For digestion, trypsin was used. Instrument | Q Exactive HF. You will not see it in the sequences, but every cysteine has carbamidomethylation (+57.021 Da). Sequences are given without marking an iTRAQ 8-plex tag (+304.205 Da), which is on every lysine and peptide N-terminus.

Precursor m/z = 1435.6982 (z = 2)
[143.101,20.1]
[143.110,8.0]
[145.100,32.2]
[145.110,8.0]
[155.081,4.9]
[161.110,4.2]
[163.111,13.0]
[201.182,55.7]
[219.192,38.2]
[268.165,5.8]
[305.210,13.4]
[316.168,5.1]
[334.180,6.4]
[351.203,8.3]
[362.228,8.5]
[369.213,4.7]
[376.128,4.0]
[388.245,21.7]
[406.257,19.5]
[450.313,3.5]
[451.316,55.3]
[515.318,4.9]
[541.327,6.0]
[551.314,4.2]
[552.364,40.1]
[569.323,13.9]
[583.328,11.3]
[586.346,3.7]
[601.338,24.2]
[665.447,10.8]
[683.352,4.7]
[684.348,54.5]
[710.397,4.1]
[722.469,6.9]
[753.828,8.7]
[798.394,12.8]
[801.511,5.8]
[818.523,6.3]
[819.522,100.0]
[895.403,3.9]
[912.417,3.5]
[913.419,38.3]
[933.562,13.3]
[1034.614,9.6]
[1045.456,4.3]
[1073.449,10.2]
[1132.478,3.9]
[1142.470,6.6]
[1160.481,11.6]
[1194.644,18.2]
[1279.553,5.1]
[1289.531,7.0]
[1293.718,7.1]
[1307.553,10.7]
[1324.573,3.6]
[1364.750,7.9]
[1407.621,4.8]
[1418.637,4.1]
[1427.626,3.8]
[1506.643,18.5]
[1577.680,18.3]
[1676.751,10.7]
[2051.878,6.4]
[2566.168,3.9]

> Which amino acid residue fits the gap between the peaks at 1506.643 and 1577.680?
Here the gap is 71.037, a match for alanine (A) with its residue mass of 71.037.

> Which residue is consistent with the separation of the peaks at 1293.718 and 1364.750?
The step is 71.032; alanine (A) has residue mass 71.037 and matches it.

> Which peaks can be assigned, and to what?
451.32: y1+ | 552.36: y2+ | 665.45: y3+ | 722.47: y4+ | 819.52: y5+ | 933.56: y6+ | 1034.61: y7+ | 1194.64: y8+ | 1293.72: y9+ | 1364.75: y10+ | 406.26: b1+ | 569.32: b2+ | 684.35: b3+ | 798.39: b4+ | 913.42: b5+ | 1073.45: b6+ | 1160.48: b7+ | 1307.55: b8+ | 1506.64: b10+ | 1577.68: b11+ | 1676.75: b12+ | 2051.88: b15+ | 801.51: y5-H2O+ | 551.31: b2-H2O+ | 895.40: b5-H2O+ | 1142.47: b7-H2O+ | 1289.53: b8-H2O+ | 541.33: a2+ | 1045.46: a6+ | 1279.55: a8+ | 155.08: int(PG) | 268.17: int(PGL) | 369.21: int(PGLT) | 376.13: int(CTN) | 305.21: cleaved tag

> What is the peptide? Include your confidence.
TYDNDCSFQAAVCTNPGLTK
Confidence: very high
Alternative assignments: nothing close

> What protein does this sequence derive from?
Kazal-type proteinase inhibitor (Q673H2), residues 143 to 162.